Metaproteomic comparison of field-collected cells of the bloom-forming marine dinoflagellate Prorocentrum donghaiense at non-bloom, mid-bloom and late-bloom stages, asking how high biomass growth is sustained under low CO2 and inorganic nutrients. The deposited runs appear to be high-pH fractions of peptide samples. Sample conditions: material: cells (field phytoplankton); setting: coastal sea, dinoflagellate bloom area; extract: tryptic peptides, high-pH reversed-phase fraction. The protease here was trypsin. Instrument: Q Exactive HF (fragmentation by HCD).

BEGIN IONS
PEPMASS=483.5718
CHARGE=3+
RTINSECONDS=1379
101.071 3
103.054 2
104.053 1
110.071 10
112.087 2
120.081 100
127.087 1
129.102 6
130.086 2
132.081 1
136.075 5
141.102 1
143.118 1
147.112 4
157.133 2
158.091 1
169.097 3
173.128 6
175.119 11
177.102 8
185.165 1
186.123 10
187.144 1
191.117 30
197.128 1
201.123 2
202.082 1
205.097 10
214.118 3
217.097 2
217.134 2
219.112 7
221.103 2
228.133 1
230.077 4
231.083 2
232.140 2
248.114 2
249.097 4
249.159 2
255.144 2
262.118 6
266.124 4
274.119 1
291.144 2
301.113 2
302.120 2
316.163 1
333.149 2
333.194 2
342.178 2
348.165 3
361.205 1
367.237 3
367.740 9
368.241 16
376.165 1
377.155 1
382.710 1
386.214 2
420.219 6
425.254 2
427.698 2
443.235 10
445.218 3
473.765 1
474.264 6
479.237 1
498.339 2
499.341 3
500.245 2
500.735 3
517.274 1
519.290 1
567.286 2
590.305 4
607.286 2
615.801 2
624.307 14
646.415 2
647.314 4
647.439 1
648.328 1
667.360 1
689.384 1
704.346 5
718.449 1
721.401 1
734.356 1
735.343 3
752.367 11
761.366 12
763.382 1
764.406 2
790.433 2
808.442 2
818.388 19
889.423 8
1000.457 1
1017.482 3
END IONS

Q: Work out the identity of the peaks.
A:
* 175.119 = y1
* 232.140 = y2
* 420.219 = y4
* 567.286 = y5
* 624.307 = y6
* 752.367 = y7
* 889.423 = y8
* 445.218 = y8^2+
* 1017.482 = y9
* 615.801 = y11^2+
* 219.112 = b2
* 158.091 = y1-17
* 316.163 = y3-17
* 607.286 = y6-17
* 734.356 = y7-18
* 735.343 = y7-17
* 1000.457 = y9-17
* 500.245 = y9-18^2+
* 500.735 = y9-17^2+
* 191.117 = a2
* 177.102 = GF-28 internal
* 186.123 = NV-28 internal
* 205.097 = GF internal
* 214.118 = NV internal
* 228.133 = VQ internal
* 262.118 = FN internal
* 266.124 = QH internal
* 342.178 = NVQ internal
* 479.237 = NVQH internal
* 101.071 = imm Q
* 110.071 = imm H
* 112.087 = imm R-17
* 120.081 = imm F

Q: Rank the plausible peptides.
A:
  AFNVQHQGFSTGR, 99%